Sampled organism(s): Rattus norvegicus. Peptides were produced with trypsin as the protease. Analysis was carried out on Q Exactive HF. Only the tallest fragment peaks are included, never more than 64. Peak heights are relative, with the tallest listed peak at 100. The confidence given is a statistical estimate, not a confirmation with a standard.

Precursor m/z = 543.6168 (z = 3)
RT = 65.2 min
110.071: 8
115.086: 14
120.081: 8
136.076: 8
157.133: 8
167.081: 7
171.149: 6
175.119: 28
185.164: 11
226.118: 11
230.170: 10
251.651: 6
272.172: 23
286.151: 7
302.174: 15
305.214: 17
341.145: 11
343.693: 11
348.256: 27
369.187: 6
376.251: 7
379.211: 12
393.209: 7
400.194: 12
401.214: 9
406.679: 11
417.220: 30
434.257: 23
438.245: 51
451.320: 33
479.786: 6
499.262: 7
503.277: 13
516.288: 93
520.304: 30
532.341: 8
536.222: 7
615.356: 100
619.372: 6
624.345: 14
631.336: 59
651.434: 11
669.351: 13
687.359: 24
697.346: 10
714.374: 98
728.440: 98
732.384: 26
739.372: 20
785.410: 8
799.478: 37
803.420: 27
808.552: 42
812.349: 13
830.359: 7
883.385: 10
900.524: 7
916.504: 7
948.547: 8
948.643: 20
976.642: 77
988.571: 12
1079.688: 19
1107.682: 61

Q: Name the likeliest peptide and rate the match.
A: [TMTpro]-ES[Phospho]QTALVVNQR
Confidence in the match: 0.99

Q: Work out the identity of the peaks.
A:
m/z 175.119: y1
m/z 286.151: y2-NH3
m/z 305.214: tag ion
m/z 400.194: y3-NH3
m/z 417.220: y3
m/z 434.257: b1
m/z 499.262: y4-NH3
m/z 503.277: b2-H3PO4
m/z 516.288: y4
m/z 615.356: y5
m/z 631.336: b3-H3PO4
m/z 728.440: y6
m/z 732.384: b4-H3PO4
m/z 799.478: y7
m/z 803.420: b5-H3PO4
m/z 812.349: b4-H2O
m/z 830.359: b4
m/z 883.385: b5-H2O
m/z 900.524: y8
m/z 916.504: b6-H3PO4

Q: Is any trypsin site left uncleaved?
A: Count: 0.

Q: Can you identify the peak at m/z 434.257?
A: m/z 434.257 corresponds to b1, i.e. the first residue (E), charge 1+.